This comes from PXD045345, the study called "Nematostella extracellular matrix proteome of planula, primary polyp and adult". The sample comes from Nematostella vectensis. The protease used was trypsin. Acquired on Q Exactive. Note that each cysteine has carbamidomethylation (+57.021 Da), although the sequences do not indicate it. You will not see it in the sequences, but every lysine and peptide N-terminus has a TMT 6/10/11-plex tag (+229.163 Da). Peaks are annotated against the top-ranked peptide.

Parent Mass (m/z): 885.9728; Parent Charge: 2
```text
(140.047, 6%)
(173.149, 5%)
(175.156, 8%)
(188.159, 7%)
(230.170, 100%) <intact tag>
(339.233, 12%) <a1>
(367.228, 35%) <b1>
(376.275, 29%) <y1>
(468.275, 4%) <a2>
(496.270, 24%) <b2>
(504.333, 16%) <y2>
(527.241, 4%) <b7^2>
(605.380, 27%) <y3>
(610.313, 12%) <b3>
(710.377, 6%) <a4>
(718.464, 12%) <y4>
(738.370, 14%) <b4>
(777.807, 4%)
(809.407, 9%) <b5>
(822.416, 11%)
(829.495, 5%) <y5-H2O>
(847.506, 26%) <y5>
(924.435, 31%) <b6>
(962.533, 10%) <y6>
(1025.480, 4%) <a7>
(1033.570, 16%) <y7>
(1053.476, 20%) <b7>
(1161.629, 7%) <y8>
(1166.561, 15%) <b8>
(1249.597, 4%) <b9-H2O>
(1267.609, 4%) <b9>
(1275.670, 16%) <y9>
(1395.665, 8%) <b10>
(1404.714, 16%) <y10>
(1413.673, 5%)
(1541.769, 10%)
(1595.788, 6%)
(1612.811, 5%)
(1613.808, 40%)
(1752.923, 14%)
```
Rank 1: HENQADEITQK
Confidence: secure, 99%
Modifications: only the fixed ones | Elemental formula: C69[13C]8H125N19[15N]2O26 | Calculated mass: 1769.9314 Da | Precursor error: -0.2 ppm | Backbone bonds with an ion: 10 of 10 | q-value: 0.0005 | Protein's organism: Nematostella vectensis